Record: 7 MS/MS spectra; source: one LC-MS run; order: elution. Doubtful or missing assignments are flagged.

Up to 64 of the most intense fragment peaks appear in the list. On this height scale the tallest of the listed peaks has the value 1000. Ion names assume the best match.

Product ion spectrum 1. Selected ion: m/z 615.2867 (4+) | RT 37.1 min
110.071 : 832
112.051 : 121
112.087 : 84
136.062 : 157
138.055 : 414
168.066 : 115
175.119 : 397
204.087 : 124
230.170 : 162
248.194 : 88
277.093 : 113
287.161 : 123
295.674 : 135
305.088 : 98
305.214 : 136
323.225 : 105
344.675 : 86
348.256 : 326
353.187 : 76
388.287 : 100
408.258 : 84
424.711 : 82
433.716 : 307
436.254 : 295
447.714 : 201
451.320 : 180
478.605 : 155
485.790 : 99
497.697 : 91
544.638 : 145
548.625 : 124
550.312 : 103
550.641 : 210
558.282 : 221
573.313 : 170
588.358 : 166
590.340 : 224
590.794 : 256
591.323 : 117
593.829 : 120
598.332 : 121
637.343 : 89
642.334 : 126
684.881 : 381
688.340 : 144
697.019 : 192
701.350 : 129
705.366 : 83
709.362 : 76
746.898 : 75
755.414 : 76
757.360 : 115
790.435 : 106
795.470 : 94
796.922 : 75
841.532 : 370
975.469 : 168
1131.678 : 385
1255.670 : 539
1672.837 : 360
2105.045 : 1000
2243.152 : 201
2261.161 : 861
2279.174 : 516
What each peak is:
* 175.119 = y1 +R
* 841.532 = y4 +PK(tmtpro)H
* 485.790 = y5²⁺ +E
* 550.312 = y6²⁺ +E
* 593.829 = y7²⁺ +S
* 436.254 = b1 +(tmtpro)-M
* 573.313 = b2 +H
* 287.161 = b2²⁺
* 688.340 = b3 +D
* 344.675 = b3²⁺
* 1255.670 = y8-H3PO4
* 684.881 = y9-H3PO4²⁺
* 757.360 = b4-H3PO4
* 447.714 = b5-H3PO4²⁺
* 408.258 = a1
* 590.794 = parent-H3PO4⁴⁺
* 110.071 = imm. H
* 112.087 = imm. R-NH3
* 305.214 = intact tag
Candidates: {"(tmtpro)-MHDS(ph)HLS(ph)SEEPK(tmtpro)HR": "85%", "(tmtpro)-MHDS(ph)HLSS(ph)EEPK(tmtpro)HR": "10%"}
Residues whose order the peaks leave open: S4-S7, P11-H13

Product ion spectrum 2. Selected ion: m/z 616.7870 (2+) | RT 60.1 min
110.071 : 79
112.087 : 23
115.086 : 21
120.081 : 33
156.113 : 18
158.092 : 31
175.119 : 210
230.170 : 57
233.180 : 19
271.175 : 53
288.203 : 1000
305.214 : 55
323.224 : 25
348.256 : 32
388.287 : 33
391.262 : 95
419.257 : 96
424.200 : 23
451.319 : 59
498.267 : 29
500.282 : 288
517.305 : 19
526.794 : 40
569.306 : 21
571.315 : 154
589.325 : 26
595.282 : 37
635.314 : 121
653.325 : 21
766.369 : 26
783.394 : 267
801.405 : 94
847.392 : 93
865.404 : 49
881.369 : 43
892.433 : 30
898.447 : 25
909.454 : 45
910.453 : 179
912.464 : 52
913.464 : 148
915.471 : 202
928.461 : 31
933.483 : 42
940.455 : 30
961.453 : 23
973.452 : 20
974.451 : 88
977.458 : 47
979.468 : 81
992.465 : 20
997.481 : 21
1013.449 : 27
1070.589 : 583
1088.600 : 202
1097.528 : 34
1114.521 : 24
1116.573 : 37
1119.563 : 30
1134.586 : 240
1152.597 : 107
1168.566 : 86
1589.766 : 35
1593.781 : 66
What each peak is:
* 175.119 = y1 +R
* 288.203 = y2 +L
* 500.282 = y4 +PD
* 419.257 = b1 +(tmtpro)-N
* 158.092 = y1-NH3
* 271.175 = y2-NH3
* 569.306 = y5-H3PO4
* 635.314 = b3-H3PO4
* 847.392 = b5-H3PO4
* 881.369 = b5-CH4SO
* 391.262 = a1
* 112.087 = imm. R-NH3
* 305.214 = intact tag
Candidates: {"(tmtpro)-NM(ox)S(ph)PDLR": "99%"}
Source protein: Gamma-adducin (Add3, Q62847)
Residues whose order the peaks leave open: M2-S3, P4-D5

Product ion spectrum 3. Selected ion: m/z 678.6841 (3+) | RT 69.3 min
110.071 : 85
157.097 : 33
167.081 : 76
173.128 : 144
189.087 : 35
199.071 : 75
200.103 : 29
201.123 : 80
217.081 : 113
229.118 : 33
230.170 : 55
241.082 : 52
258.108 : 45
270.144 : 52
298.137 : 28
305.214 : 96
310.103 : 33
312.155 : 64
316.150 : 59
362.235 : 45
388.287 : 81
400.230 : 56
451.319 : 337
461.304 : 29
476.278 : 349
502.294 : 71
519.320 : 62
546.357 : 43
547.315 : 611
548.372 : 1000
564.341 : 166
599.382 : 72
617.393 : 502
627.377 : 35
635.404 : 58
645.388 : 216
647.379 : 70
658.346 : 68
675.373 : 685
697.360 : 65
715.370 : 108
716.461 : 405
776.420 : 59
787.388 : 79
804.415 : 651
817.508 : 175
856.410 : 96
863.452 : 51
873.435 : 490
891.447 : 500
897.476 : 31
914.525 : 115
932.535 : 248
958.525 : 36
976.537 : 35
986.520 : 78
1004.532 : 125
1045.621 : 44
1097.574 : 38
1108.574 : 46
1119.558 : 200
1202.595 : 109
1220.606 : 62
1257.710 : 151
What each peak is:
* 451.319 = y1 +K(tmtpro)
* 548.372 = y2 +P
* 715.370 = y3 +S(ph)
* 362.235 = b1 +(tmtpro)-G
* 476.278 = b2 +N
* 547.315 = b3 +A
* 675.373 = b4 +Q
* 804.415 = b5 +E
* 891.447 = b6 +S
* 1004.532 = b7 +L
* 1119.558 = b8 +D
* 1220.606 = b9 +T
* 617.393 = y3-H3PO4
* 697.360 = y3-H2O
* 716.461 = y4-H3PO4
* 817.508 = y5-H3PO4
* 897.476 = y5-H2O
* 932.535 = y6-H3PO4
* 1045.621 = y7-H3PO4
* 658.346 = b4-NH3
* 787.388 = b5-NH3
* 873.435 = b6-H2O
* 986.520 = b7-H2O
* 1202.595 = b9-H2O
* 519.320 = a3
* 647.379 = a4
* 776.420 = a5
* 863.452 = a6
* 976.537 = a7
* 173.128 = SL-CO internal
* 189.087 = ES-CO internal
* 199.071 = ES-H2O internal
* 200.103 = AQ internal
* 201.123 = SL internal
* 217.081 = ES internal
* 229.118 = LD internal
* 258.108 = QE internal
* 298.137 = SLD-H2O internal
* 316.150 = SLD internal
* 305.214 = intact tag
Candidates: {"(tmtpro)-GNAQESLDTVS(ph)PK(tmtpro)": "99%"}
Source protein: Microtubule-associated protein 2 (Map2, P15146)
Residues whose order the peaks leave open: none

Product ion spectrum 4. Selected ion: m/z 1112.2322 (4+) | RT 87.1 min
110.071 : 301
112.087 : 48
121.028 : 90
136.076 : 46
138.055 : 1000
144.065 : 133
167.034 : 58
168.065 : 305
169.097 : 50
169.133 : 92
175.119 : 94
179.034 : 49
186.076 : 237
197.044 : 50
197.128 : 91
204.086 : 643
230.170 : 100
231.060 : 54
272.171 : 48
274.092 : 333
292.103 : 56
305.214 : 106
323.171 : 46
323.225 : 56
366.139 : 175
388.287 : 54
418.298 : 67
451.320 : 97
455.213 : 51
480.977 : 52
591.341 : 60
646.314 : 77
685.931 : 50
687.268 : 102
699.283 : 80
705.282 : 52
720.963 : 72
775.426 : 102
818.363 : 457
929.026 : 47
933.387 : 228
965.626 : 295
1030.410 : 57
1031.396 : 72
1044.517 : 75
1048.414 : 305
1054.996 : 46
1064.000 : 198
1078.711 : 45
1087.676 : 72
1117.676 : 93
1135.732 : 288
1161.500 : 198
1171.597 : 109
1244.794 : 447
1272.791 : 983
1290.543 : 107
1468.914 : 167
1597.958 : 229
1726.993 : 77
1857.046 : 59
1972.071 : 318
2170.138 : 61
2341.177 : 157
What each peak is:
* 646.314 = y5
* 818.363 = y7 +GD
* 933.387 = y8 +D
* 1048.414 = y9 +D
* 1161.500 = y10 +L
* 1290.543 = y11 +E
* 418.298 = b1 +(tmtpro)-L
* 965.626 = b3 +K(tmtpro)D
* 1078.711 = b4 +L
* 1135.732 = b5 +G
* 1272.791 = b6 +H
* 1468.914 = b8 +PV
* 1597.958 = b9 +E
* 1726.993 = b10 +E
* 1030.410 = y9-H2O
* 1031.396 = y9-NH3
* 2341.177 = b16-H3PO4
* 1244.794 = a6
* 455.213 = PVEE internal
* 699.283 = PVEEED internal
* 110.071 = imm. H
* 112.087 = imm. R-NH3
* 305.214 = intact tag
Candidates: {"(tmtpro)-LK(tmtpro)DLGHPVEEEDES(ph)GDQEDDDDELDDGDRDQDI": "90%"}
Source protein: General vesicular transport factor p115 (Uso1, P41542)
Residues whose order the peaks leave open: K2-D3, P7-V8, E11-D22, G27-D28, R29-I33

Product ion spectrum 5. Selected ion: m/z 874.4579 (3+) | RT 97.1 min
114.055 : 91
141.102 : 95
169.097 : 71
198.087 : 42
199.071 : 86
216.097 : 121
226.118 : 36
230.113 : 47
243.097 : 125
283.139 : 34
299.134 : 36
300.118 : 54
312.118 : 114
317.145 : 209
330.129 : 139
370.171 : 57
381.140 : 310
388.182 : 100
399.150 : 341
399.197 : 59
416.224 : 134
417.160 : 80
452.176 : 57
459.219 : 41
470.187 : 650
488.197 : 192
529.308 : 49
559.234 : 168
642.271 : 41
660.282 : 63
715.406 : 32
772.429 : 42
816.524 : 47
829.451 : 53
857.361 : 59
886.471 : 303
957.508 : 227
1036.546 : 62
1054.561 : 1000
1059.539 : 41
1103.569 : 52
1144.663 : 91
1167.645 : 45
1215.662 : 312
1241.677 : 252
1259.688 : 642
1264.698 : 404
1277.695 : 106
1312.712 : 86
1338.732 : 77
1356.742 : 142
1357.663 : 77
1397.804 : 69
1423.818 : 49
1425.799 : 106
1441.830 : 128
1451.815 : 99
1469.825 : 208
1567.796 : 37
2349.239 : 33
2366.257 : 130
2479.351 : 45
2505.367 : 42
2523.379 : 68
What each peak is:
* 416.224 = y4
* 529.308 = y5 +L
* 715.406 = y7 +SV
* 772.429 = y8 +G
* 829.451 = y9 +G
* 886.471 = y10 +G
* 957.508 = y11 +A
* 1167.645 = y13 +LP
* 1264.698 = y14 +P
* 816.524 = b4
* 1054.561 = b6 +AS(ph)
* 1357.663 = b9 +TSD
* 1567.796 = b11 +PL
* 1103.569 = b19²⁺
* 399.197 = y4-NH3
* 1036.546 = b6-H2O
* 1144.663 = b8-H3PO4
* 1259.688 = b9-H3PO4
* 1356.742 = b10-H3PO4
* 1469.825 = b11-H3PO4
* 141.102 = PA-CO internal
* 169.097 = PA internal
* 226.118 = PAG internal
* 283.139 = PAGG internal
* 300.118 = SDP internal
Candidates: {"(tmtpro)-LRLEAS(ph)TSDPLPAGGGSVLPGSR": "40%", "(tmtpro)-LRLEASTS(ph)DPLPAGGGSVLPGSR": "35%", "(tmtpro)-LRLEAST(ph)SDPLPAGGGSVLPGSR": "20%"}

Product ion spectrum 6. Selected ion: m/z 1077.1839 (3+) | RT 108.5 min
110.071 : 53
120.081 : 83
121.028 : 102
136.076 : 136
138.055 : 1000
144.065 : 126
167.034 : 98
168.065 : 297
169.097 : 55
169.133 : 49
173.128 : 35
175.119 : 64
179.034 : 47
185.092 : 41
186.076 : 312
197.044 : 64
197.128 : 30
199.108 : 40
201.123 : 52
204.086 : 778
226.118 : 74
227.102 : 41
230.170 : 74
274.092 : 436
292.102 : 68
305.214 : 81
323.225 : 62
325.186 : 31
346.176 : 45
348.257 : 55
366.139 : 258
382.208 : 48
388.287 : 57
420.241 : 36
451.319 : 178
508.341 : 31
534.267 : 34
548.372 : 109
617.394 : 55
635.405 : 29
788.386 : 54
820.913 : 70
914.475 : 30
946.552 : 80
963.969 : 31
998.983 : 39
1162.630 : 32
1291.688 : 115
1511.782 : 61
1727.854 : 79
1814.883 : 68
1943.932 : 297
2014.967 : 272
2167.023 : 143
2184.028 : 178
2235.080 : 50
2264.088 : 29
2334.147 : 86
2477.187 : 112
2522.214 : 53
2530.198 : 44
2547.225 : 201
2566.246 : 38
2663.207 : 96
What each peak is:
* 420.241 = b1 +(tmtpro)-D
* 1511.782 = b8
* 820.913 = b9²⁺ +E
* 1727.854 = b10 +S
* 1814.883 = b11 +S
* 1943.932 = b12 +E
* 2014.967 = b13 +A
* 998.983 = b13-H2O²⁺
* 2566.246 = b19-H3PO4
* 136.076 = imm. Y
* 305.214 = intact tag
Candidates: {"(tmtpro)-DK(tmtpro)EETEGNESSEATS(ph)PVNAIYSLA": "70%", "(tmtpro)-DK(tmtpro)EETEGNESSEATSPVNAIYS(ph)LA": "10%", "(tmtpro)-DK(tmtpro)EETEGNESSEAT(ph)SPVNAIYSLA": "5%"}
Source protein: Neurofascin (Nfasc, P97685)

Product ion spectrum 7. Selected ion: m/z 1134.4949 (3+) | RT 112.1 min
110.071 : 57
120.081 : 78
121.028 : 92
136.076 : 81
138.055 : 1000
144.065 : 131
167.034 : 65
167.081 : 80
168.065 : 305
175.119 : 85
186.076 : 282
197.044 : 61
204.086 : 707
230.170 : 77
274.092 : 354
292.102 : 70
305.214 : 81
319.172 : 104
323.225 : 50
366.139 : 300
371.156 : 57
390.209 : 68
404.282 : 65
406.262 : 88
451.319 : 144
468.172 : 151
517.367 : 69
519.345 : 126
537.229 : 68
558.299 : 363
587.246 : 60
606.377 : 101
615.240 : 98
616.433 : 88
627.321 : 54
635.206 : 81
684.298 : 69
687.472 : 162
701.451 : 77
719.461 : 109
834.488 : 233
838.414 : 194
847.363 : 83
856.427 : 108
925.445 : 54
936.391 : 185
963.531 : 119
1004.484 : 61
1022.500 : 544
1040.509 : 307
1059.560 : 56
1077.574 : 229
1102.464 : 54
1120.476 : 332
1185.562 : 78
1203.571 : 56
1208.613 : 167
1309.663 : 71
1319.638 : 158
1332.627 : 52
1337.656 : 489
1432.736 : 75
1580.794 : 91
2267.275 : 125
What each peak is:
* 175.119 = y1 +R
* 319.172 = y3 +GS
* 390.209 = y4 +A
* 558.299 = y6 +PA
* 936.391 = y9 +PNS(ph)
* 1120.476 = y11 +PS
* 406.262 = b1 +(tmtpro)-T
* 519.345 = b2 +I
* 606.377 = b3 +S
* 719.461 = b4 +I
* 834.488 = b5 +D
* 963.531 = b6 +E
* 1077.574 = b7 +N
* 1208.613 = b8 +M
* 1337.656 = b9 +E
* 627.321 = y7-H3PO4
* 838.414 = y9-H3PO4
* 925.445 = y10-H3PO4
* 1022.500 = y11-H3PO4
* 1102.464 = y11-H2O
* 1185.562 = y12-H3PO4
* 1332.627 = y13-H3PO4
* 701.451 = b4-H2O
* 1059.560 = b7-H2O
* 1319.638 = b9-H2O
* 1309.663 = a9
* 371.156 = PTGD internal
* 635.206 = PS(ph)PTGD internal
* 120.081 = imm. F
* 136.076 = imm. Y
* 305.214 = intact tag
Candidates: {"(tmtpro)-TISIDENMEPS(ph)PTGDFYPSPNS(ph)PAAGSR": "85%", "(tmtpro)-TISIDENMEPSPT(ph)GDFYPSPNS(ph)PAAGSR": "10%"}
Source protein: Nuclear factor 1 (Nfib, A0ABK0M4W7)
Residues whose order the peaks leave open: P10-Y17, P18-S19, P20-S22, P23-A24, G26-S27

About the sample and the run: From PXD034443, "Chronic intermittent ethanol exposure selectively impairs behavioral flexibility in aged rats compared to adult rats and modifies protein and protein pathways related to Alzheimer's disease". This one is from Rattus norvegicus. Sample conditions: material: hippocampus; time: aged (70 weeks old at start); extract: phosphopeptide enrichment; tmt mix: ethanol gavage and water gavage rats; fraction: 4. Proteins were proteolysed with trypsin. These spectra were measured on Q Exactive HF.